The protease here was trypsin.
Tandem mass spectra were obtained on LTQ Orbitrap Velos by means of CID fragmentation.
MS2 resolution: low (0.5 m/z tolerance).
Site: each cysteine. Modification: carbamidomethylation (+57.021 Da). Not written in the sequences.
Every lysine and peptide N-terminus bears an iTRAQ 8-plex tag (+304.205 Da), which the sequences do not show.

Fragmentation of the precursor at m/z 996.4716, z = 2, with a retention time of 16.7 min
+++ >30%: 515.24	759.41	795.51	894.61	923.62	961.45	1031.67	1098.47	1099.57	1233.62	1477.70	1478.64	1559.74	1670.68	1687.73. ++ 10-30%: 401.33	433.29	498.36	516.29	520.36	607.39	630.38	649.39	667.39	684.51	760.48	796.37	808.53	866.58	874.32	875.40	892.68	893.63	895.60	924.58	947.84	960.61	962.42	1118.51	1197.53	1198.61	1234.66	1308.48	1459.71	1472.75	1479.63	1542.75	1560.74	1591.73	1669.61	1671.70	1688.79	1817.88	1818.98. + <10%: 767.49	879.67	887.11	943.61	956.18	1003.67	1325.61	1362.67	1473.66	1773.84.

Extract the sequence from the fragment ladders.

Precursor m/z = 996.4716, charge = 2+, neutral mass = 1990.929 Da.

y ions: C-terminus first, starting mass water plus a proton (19.018):
y(n) 401.33: +382.31 = a stretch of undetermined residues
y(n) 515.24: +113.91 = N
y(n) 630.38: +115.14 = D
y(n) 759.41: +129.03 = E
y(n) 874.32: +114.91 = D
y(n) 961.45: +87.13 = S
y(n) 1098.47: +137.02 = H
y(n) 1197.53: +99.06 = V
y(n) 1325.61: +128.08 = Q
y(n) 1472.75: +147.14 = F
y(n) 1559.74: +86.99 = S
Subtracting the last y ion from MH+: 432.20 = Q with the terminal +304.21

b fragments, read from the N-terminus, starting with one proton (1.007):
b1 433.29: +432.28 = Q with the terminal +304.21
b2 520.36: +87.07 = S
b3 667.39: +147.03 = F
b4 795.51: +128.12 = Q
b5 894.61: +99.10 = V
b6 1031.67: +137.06 = H
b7 1118.51: +86.84 = S
b8 1233.62: +115.11 = D
b9 1362.67: +129.05 = E
b10 1477.70: +115.03 = D
b11 1591.73: +114.03 = N
b13 1817.88: +226.15 = possibly E + P, or L/I + L/I (order not shown)
Final b -> MH+ less water: 156.05 = R

Sequence with mass gaps: QSFQVHSDEDN{226.15}R.

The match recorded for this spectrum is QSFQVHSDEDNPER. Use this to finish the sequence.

Gap 226.15 -> PE (226.095)
Calculated mass 1990.929 Da; observed 1990.929 Da.

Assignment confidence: 99%
Marked peaks: 401.33 [y(3)], 515.24 [y(4)], 630.38 [y(5)], 759.41 [y(6)], 874.32 [y(7)], 961.45 [y(8)], 1098.47 [y(9)], 1197.53 [y(10)], 1325.61 [y(11)], 1472.75 [y(12)], 1559.74 [y(13)], 433.29 [b(1)], 520.36 [b(2)], 667.39 [b(3)], 795.51 [b(4)], 894.61 [b(5)], 1031.67 [b(6)], 1118.51 [b(7)], 1233.62 [b(8)], 1362.67 [b(9)], 1477.70 [b(10)], 1591.73 [b(11)], 1817.88 [b(13)], 498.36 [y(4)-NH3], 1542.75 [y(13)-NH3], 649.39 [b(3)-H2O], 1459.71 [b(10)-H2O], 767.49 [a(4)], 866.58 [a(5)], 1003.67 [a(6)], 516.29 [y(4) iso1], 760.48 [y(6) iso1], 796.37 [b(4) iso1], 895.60 [b(5) iso1], 962.42 [y(8) iso1], 1099.57 [y(9) iso1], 1198.61 [y(10) iso1], 1234.66 [b(8) iso1], 1473.66 [y(12) iso1], 1478.64 [b(10) iso1], 1560.74 [y(13) iso1], 1818.98 [b(13) iso1]